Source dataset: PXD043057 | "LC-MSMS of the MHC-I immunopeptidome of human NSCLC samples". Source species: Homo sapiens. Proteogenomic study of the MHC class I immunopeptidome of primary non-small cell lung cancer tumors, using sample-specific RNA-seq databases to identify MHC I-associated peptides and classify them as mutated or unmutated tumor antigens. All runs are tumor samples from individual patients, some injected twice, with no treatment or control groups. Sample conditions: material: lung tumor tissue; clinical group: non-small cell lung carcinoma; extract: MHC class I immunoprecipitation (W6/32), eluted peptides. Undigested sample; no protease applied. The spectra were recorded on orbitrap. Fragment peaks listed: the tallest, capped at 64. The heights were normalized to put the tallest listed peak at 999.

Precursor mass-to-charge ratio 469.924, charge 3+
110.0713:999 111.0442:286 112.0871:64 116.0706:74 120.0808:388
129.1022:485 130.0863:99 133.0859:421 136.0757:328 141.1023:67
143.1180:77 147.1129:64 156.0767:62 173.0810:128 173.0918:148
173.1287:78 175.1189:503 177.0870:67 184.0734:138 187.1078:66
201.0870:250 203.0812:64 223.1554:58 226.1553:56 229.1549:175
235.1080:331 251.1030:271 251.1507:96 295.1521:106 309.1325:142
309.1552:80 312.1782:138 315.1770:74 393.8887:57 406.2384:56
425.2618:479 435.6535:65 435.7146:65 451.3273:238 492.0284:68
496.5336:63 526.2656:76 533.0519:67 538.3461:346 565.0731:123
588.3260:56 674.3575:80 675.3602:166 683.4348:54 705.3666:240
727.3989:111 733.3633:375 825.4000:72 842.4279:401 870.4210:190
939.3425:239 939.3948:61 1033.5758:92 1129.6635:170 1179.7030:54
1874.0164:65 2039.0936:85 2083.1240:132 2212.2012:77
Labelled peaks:
y1: 175.1189
y2: 312.1782
y3: 425.2618
y4: 538.3461
y9: 1129.6635
b6: 733.3633
b7: 870.4210
b7^2: 435.7146
y2-NH3: 295.1521
a2: 251.1030
a6: 705.3666
a7: 842.4279
imm(H): 110.0713
imm(R-NH3): 112.0871
imm(Y): 136.0757
Call: DYLRGQHIIHR (confident)
Mods: none
Chemical formula: C62H98N22O16
Theoretical neutral mass: 1406.7531 Da
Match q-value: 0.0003
Species: Homo sapiens
Neutral mass: 1406.750 Da